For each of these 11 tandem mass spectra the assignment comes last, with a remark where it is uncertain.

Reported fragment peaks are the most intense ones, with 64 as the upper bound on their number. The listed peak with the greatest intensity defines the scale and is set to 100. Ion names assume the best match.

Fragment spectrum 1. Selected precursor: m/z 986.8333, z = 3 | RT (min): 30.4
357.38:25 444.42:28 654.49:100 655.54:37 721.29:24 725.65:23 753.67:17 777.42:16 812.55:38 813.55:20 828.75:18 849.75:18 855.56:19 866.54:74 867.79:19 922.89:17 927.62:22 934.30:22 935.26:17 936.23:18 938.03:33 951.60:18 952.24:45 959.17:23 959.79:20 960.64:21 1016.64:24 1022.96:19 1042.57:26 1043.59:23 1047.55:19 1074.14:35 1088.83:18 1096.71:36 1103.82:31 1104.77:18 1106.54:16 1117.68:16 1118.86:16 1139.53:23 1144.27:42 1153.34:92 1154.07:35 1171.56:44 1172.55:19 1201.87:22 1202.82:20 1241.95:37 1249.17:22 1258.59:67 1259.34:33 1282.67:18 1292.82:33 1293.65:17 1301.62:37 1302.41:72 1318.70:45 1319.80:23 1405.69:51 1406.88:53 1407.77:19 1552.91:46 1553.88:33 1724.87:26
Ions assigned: y3 +PLK = 357.38, y4 +S = 444.42, y6 +PL = 654.49, y7 +A = 725.65, y8 +S = 812.55, y9 +D = 927.62, y10 +D = 1042.57, y11 +E = 1171.56, y12 +F = 1318.70, y13 +S = 1405.69, y14 +F = 1552.91, y16 +TA = 1724.87, y21^2 = 1103.82, b7 = 866.54, b17^2 = 959.17, b19^2 +DD = 1074.14, b21^2 +SA = 1153.34, b22^2 +P = 1201.87, b23^2 +L = 1258.59, b24^2 +S = 1301.62, b21-H2O^2 = 1144.27, b23-H2O^2 = 1249.17, b24-H2O^2 = 1292.82, b9-H2O or b18^2 = 1016.64, b10-H2O or b20^2 = 1117.68, b26^2 or b13 = 1406.88, y6 13C = 655.54, y8 13C = 813.55, y11 13C = 1172.55, y12 13C = 1319.80
Best match: H[+57.0215]KSDVEIPATVTAFSFEDDSAPLSPLK
ID confidence: 30%
Alternatives: [+57.0215]-HKSDVEIPATVTAFSFEDDSAPLSPLK - 15%; HKSDVE[+57.0215]IPATVTAFSFEDDSAPLSPLK - 10%; HK[+57.0215]SDVEIPATVTAFSFEDDSAPLSPLK - 10%
The fragments leave the site open.

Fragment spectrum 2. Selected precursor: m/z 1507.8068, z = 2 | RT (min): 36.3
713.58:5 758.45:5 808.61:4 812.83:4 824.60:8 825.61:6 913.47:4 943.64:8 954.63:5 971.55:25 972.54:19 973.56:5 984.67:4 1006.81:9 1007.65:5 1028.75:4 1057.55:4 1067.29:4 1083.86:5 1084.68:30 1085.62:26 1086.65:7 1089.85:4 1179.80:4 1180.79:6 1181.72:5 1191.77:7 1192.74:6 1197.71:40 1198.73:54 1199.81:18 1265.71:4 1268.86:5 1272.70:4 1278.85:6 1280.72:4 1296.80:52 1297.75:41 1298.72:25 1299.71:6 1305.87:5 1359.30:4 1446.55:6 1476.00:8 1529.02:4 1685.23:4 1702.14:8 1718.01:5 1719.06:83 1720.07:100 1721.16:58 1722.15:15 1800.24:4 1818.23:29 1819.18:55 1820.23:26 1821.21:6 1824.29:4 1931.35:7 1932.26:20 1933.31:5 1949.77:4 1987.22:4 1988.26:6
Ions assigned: y7 = 713.58, y10 +SEV = 1028.75, y11 +Y = 1191.77, y16 = 1719.06, y17 +V = 1818.23, y18 +I = 1931.35, b7 = 824.60, b8 +F = 971.55, b9 +L = 1084.68, b10 +I = 1197.71, b11 +V = 1296.80, b17 = 1987.22, y17-H2O = 1800.24, b8-NH3 = 954.63, b10-H2O = 1179.80, b10-NH3 = 1180.79, b11-H2O = 1278.85, a8 = 943.64, a11 = 1268.86, b7 13C = 825.61, b8 13C = 972.54, b9 13C = 1085.62, b10-NH3 13C = 1181.72, y11 13C = 1192.74, b11 13C = 1297.75, y16 13C = 1720.07
Best match: VNSEQEHFLIVPFGLLYSEVTASSLVK[+8.0142]
ID confidence: 90%
PTMs: a heavy SILAC label on K27 | Calculated mass: 3013.5892 Da | Share of listed intensity explained: 56% | Bonds covered: 8 of 26 | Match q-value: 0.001 | Protein match: Alpha-adducin (Add1, Q9QYC0)

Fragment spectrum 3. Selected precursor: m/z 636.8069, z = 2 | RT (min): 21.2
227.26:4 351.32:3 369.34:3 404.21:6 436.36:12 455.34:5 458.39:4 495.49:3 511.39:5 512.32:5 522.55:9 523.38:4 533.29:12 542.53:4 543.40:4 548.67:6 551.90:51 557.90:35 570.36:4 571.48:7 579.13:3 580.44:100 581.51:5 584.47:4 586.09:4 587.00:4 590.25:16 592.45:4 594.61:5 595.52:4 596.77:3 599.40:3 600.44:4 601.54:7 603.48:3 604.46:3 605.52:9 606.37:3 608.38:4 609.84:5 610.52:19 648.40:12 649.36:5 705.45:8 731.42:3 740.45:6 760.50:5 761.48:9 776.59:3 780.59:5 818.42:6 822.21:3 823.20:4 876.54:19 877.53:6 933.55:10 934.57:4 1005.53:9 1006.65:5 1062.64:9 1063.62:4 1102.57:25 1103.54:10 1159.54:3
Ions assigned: y4 = 404.21, y5 +E = 533.29, y6 +D = 648.40, y7 +L = 761.48, y8 +D = 876.54, y9 +E = 1005.53, y10 +P = 1102.57, y10^2 = 551.90, b4 = 512.32, b6 +LD = 740.45, a3 = 369.34, y6 13C = 649.36, y8 13C = 877.53, y9 13C = 1006.65, y10 13C = 1103.54
Best match: [+57.0215]-IPEDLDETAGR
ID confidence: 60%
Alternatives: IPE[+57.0215]DLDETAGR - 5%
The fragments leave the site open.

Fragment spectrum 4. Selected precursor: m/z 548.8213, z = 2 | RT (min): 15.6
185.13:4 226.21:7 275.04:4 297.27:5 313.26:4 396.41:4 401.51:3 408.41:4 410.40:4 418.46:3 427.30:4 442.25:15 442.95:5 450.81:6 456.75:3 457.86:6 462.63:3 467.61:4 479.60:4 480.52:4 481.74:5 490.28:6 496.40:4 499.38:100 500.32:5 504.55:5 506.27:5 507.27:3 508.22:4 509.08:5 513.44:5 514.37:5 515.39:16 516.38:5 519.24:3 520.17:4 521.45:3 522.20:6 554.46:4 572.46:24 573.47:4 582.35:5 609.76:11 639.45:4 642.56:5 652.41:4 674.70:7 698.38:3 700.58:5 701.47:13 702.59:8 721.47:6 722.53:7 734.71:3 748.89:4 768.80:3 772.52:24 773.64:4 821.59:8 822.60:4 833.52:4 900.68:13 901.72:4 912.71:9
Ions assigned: y1 +R[+10.0083] = 185.13, y3 +PK[+8.0142] = 418.46, y4 +P = 515.39, y5 +G = 572.46, y6 +E = 701.47, y7 +A = 772.52, y8 +Q = 900.68, y9^2 +P = 499.38, b4 = 396.41, b6 +EG = 582.35, b9 +PPK[+8.0142] = 912.71, a3 = 297.27, y4 13C = 516.38, y5 13C = 573.47, y6 13C = 702.59, y7 13C = 773.64, y8 13C = 901.72
Best match: VPQAEGPPK[+8.0142]R[+10.0083]
ID confidence: 99%
PTMs: a heavy SILAC label on K9 and a heavy SILAC label on R10 | Calculated mass: 1095.6156 Da | Share of listed intensity explained: 52% | Bonds covered: 8 of 9 | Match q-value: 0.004 | Protein match: Protein scribble homolog (Scrib, Q80U72)

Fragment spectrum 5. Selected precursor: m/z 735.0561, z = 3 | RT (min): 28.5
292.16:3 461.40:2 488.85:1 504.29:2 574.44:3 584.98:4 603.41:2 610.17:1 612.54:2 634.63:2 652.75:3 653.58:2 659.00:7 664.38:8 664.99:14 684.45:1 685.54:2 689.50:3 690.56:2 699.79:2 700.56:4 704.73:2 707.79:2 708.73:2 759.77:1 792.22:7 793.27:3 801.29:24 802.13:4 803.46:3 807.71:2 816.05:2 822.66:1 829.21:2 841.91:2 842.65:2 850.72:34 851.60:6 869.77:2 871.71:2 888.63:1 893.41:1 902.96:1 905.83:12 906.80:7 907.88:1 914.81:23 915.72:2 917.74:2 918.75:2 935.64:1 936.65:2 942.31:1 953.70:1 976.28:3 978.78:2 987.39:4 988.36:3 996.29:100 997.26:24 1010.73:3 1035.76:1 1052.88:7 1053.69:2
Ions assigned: y4 = 574.44, y5 +D = 689.50, y6 +N = 803.46, y9^2 +DK[+8.0142]N = 584.98, y10^2 +V = 634.63, y13^2 +EGF = 801.29, y14^2 +V = 850.72, y15^2 +Q = 914.81, y16^2 +Y = 996.29, y17^2 +L = 1052.88, b4 = 504.29, b5 +V = 603.41, y15-H2O^2 or y15-NH3^2 = 905.83
Best match: VLYQVEGFVDK[+8.0142]NNDLLYR[+10.0083]
ID confidence: 99%
PTMs: a heavy SILAC label on K11 and a heavy SILAC label on R18 | Calculated mass: 2202.1440 Da | Share of listed intensity explained: 58% | Bonds covered: 10 of 17 | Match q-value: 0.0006 | Protein match: Unconventional myosin-Ib (Myo1b, P46735)

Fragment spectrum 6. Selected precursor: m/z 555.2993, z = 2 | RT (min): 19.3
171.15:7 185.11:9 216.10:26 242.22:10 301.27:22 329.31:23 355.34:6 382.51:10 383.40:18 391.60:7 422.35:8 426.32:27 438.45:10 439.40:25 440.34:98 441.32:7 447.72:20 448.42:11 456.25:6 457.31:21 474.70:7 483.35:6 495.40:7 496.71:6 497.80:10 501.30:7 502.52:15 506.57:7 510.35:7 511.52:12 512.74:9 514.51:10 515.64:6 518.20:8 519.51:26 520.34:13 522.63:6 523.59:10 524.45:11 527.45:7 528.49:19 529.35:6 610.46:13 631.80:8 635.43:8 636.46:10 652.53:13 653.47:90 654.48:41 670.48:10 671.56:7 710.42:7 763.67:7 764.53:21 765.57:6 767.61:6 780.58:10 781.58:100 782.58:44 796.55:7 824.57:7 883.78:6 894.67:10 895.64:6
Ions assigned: y1 +R[+10.0083] = 185.11, y3 +PT = 383.40, y4 +G = 440.34, y6 +VN = 653.47, y7 +Q = 781.58, y8 +I = 894.67, y9^2 +A = 483.35, b3 +SGA = 216.10, b4 +I = 329.31, b5 +Q = 457.31, b7 +VN = 670.48, b9 +GP = 824.57, y4-H2O = 422.35, y6-H2O = 635.43, y6-NH3 = 636.46, y7-NH3 = 764.53, b7-H2O = 652.53, b8-NH3 = 710.42, a4 = 301.27, a9 = 796.55, y4 13C = 441.32, y6 13C = 654.48, y7-NH3 13C = 765.57, y7 13C = 782.58, y8 13C = 895.64
Best match: SGAIQVNGPTR[+10.0083]
ID confidence: 99%
PTMs: a heavy SILAC label on R11 | Calculated mass: 1108.5864 Da | Share of listed intensity explained: 60% | Bonds covered: 8 of 10 | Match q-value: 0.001 | Protein match: Methylcytosine dioxygenase TET1 (Tet1, Q3URK3)

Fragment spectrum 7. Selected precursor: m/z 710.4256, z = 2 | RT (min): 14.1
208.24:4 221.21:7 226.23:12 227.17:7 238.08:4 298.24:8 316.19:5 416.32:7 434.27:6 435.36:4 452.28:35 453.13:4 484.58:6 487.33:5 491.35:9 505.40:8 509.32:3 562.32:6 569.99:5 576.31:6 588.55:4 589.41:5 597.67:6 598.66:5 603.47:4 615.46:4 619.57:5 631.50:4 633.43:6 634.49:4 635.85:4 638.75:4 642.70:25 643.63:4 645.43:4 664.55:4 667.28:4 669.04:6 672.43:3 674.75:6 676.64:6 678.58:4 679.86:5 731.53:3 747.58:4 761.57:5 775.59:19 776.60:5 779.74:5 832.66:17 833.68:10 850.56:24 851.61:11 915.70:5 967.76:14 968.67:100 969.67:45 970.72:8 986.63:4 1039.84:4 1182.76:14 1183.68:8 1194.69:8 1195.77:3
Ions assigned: y2 +AK[+8.0142] = 226.23, y4 +PE = 452.28, y5 +K[+8.0142] = 588.55, y6 +G = 645.43, y9 +AQA = 915.70, y10 +A = 986.63, y12 +PV = 1182.76, b5 = 505.40, b8 +AQA = 775.59, b9 +G = 832.66, b10 +K[+8.0142] = 968.67, b12 +PE = 1194.69, y2-H2O = 208.24, b2-NH3 = 221.21, b4-H2O = 416.32, b5-H2O = 487.33, y4 13C = 453.13, b8 13C = 776.60, b9 13C = 833.68, b10 13C = 969.67, y12 13C = 1183.68, b12 13C = 1195.77
Best match: AR[+10.0083]PVAAQAGK[+8.0142]PEAK[+8.0142]
ID confidence: 99%
PTMs: a heavy SILAC label on R2, a heavy SILAC label on K10 and a heavy SILAC label on K14 | Calculated mass: 1418.8204 Da | Share of listed intensity explained: 56% | Bonds covered: 7 of 13 | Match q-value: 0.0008 | Protein match: Treacle protein (Tcof1, O08784)

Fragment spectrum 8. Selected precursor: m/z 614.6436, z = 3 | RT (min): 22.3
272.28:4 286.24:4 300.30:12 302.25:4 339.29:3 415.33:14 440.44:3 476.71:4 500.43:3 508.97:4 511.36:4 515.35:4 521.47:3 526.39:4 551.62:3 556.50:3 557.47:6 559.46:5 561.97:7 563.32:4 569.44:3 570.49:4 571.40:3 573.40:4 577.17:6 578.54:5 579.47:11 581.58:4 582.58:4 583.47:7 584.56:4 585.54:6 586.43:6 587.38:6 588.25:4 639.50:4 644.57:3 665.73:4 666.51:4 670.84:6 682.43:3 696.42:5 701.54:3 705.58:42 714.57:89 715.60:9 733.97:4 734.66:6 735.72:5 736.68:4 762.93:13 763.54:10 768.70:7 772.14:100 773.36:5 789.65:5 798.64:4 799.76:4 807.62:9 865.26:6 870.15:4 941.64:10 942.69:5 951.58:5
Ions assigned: y3 +PGR[+10.0083] = 339.29, y4 +T = 440.44, y5 +A = 511.36, y7 +GA = 639.50, y9 +PA = 807.62, y15^2 = 714.57, y16^2 +D = 772.14, b2 +IW = 300.30, b3 +D = 415.33, y15-H2O^2 = 705.58, y16-H2O^2 = 762.93, a2 = 272.28
Best match: IWDPTPSHTPAGAATPGR[+10.0083]
ID confidence: 99%
PTMs: a heavy SILAC label on R18 | Calculated mass: 1840.9096 Da | Share of listed intensity explained: 54% | Bonds covered: 7 of 17 | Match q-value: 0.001 | Protein match: Splicing factor 3B subunit 1 (Sf3b1, Q99NB9)

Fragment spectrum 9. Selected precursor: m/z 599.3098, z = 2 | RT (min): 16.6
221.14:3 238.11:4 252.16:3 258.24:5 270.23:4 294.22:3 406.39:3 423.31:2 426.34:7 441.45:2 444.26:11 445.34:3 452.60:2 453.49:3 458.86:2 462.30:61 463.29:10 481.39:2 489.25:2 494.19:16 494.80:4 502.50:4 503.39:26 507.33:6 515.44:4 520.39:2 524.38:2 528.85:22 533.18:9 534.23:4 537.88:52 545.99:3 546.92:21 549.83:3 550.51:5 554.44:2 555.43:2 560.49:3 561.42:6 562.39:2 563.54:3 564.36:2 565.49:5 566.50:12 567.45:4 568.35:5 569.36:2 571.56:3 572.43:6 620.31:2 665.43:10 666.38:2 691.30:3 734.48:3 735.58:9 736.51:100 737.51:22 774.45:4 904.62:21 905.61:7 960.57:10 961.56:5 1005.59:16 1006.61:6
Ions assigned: y3 +TSS = 294.22, y5 +PA = 462.30, y6 +A = 533.18, y7 +S = 620.31, y8 +A = 691.30, y11 +PAT = 960.57, b4 = 406.39, b5 +T = 507.33, b7 +AS = 665.43, b8 +A = 736.51, b10 +PA = 904.62, b11 +T = 1005.59, b11^2 = 503.39, b12^2 +S = 546.92, y5-H2O = 444.26, y9-H2O = 774.45, b2-NH3 = 221.14, b5-H2O = 489.25, b6-NH3 = 561.42, b12-H2O^2 = 537.88, y5-H2O 13C = 445.34, y5 13C = 463.29, y6 13C = 534.23, b6-NH3 13C = 562.39, b7 13C = 666.38, b8 13C = 737.51, b10 13C = 905.61, y11 13C = 961.56, b11 13C = 1006.61
Best match: AR[+10.0083]PATASAPATSS
ID confidence: 99%
PTMs: a heavy SILAC label on R2 | Calculated mass: 1196.6025 Da | Share of listed intensity explained: 72% | Bonds covered: 9 of 12 | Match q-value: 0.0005 | Protein match: Non-structural maintenance of chromosomes element 3 homolog (Nsmce3, Q9CPR8)

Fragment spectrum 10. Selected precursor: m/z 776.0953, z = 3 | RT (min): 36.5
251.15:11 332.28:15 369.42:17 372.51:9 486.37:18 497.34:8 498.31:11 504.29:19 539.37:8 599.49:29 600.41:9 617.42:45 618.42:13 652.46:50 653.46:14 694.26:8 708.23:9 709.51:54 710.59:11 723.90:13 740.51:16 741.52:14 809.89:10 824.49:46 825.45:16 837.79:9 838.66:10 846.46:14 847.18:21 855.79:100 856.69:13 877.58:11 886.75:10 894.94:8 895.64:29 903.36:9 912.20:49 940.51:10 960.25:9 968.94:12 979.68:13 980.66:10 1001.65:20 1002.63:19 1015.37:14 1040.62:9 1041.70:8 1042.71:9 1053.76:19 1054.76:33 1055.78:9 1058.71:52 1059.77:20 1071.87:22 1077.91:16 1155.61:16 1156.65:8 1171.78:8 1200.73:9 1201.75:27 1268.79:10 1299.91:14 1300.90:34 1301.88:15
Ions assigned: y3 +ALR[+10.0083] = 369.42, y4 +E = 498.31, y6 +PG = 652.46, y7 +G = 709.51, y8 +D = 824.49, y9 +A = 895.64, y10 +Y = 1058.71, y11 +I = 1171.78, y12 +Q = 1299.91, y13^2 +S = 694.26, y16^2 +PIL = 855.79, y17^2 +L = 912.20, y18^2 +L = 968.94, y20^2 +AF = 1077.91, b5 = 504.29, b6 +L = 617.42, b9 +PIL = 940.51, b11 +SQ = 1155.61, b12 +I = 1268.79, b15^2 +YAD = 809.89, b17^2 +GP = 886.75, b19^2 +GE = 979.68, b20^2 +A = 1015.37, b21^2 +L = 1071.87, y10-H2O = 1040.62, b5-H2O = 486.37, b6-H2O = 599.49, y9-H2O or b17-H2O^2 = 877.58, b6-H2O 13C = 600.41, b6 13C = 618.42, y6 13C = 653.46, y7 13C = 710.59, y8 13C = 825.45, y10 13C = 1059.77, b11 13C = 1156.65
Best match: TAAFLLPILSQIYADGPGEALR[+10.0083]
ID confidence: 99%
PTMs: a heavy SILAC label on R22 | Calculated mass: 2325.2608 Da | Share of listed intensity explained: 66% | Bonds covered: 17 of 21 | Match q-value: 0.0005 | Protein match: ATP-dependent RNA helicase DDX3X (Ddx3x, Q62167)

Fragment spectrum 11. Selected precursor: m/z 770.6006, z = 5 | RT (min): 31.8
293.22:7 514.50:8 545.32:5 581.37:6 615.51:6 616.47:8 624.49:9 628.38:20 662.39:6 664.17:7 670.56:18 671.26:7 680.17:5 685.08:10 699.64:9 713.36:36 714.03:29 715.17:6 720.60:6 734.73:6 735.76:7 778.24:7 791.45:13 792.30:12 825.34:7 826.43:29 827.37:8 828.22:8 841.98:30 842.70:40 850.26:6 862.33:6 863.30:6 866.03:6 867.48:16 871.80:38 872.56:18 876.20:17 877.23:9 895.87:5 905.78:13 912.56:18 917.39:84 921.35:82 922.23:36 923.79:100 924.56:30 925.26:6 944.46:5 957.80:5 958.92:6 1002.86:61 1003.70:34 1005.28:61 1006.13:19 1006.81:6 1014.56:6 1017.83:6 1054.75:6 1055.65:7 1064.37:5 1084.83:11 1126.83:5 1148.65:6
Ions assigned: y4 = 615.51, y10^2 = 628.38, y11^2 +L = 685.08, y14^2 +EQG = 841.98, y15^2 +Y = 923.79, y16^2 +Y = 1005.28, y17^2 +V = 1054.75, b11^2 = 545.32, b14^2 +HGN = 699.64, b16^2 +LA = 791.45, b17^2 +C[+57.0215] = 871.80, b18^2 +V = 921.35, b21^2 +YYE = 1148.65, y6-NH3 = 826.43, y8^2 or y3 = 514.50, y12^2 or y5-NH3 = 713.36, b19^2 or b28^3 = 1002.86, y6-NH3 13C = 827.37
Best match: ALSLSPNHAVVHGNLAC[+57.0215]VYYEQGLIDLAIDTYR[+10.0083]R[+10.0083]
ID confidence: 90%
PTMs: carbamidomethylation on C17, a heavy SILAC label on R33 and a heavy SILAC label on R34 | Calculated mass: 3847.9583 Da | Share of listed intensity explained: 47% | Bonds covered: 11 of 33 | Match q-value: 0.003 | Protein match: UDP-N-acetylglucosamine--peptide N-acetylglucosaminyltransferase 110 kDa subunit (Ogt, Q8CGY8)

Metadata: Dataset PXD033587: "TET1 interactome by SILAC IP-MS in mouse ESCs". Taxon: Mus musculus. FLAG immunoprecipitation, SDS elution, SDS-PAGE with 5-7 gel slices per lane, trypsin digestion; nano reverse-phase C18 LC, LTQ-Orbitrap Velos with CID; SILAC light versus heavy (Lys6 or Lys8/Arg10) label swap. Recorded for this sample: material: embryonic stem cells; silac mix: empty vector IP (light) vs Tet1 FLAG IP (heavy). Proteins were digested with trypsin. Peptides were fragmented with CID and the spectra were recorded on LTQ Orbitrap Velos. The fragment scans are low resolution (about ±0.5 m/z).